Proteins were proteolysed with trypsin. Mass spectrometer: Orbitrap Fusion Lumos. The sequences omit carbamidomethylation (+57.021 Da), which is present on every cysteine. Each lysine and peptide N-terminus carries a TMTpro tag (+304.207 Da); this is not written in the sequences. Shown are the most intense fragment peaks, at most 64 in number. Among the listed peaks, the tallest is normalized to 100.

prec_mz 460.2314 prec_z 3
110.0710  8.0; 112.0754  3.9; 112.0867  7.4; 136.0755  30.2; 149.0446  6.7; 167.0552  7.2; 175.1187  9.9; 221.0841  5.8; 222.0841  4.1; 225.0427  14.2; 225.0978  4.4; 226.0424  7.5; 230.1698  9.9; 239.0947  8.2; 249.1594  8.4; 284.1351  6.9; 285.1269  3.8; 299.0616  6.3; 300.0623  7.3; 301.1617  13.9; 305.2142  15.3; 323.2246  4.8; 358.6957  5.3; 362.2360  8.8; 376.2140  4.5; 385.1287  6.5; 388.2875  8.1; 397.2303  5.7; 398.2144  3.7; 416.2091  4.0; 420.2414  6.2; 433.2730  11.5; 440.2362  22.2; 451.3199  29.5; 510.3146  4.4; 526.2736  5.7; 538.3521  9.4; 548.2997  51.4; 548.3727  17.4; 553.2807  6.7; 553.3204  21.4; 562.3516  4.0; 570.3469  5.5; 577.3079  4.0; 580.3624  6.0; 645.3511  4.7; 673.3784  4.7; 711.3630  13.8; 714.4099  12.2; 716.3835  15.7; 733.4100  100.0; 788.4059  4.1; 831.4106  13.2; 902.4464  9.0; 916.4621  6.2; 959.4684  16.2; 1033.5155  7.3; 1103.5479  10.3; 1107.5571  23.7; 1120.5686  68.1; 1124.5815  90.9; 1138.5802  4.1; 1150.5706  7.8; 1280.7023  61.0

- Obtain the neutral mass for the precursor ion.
  Neutral mass = 3 × (m/z − 1.00728) = 1377.672 Da.

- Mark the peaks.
  y1 = 175.1187; b1 = 362.2360; b2 = 433.2730; b3 = 548.2997; b4 = 711.3630; y3-H3PO4 = 301.1617; y5-H3PO4 = 570.3469; y6-H3PO4 = 733.4100; imm. R-NH3 = 112.0867; imm. Y = 136.0755; intact tag = 305.2142

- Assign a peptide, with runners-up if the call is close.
  1) GADYIRGS(ph)R [confident, 99%]

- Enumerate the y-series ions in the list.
  y1.

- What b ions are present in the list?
  b1, b2, b3 and b4.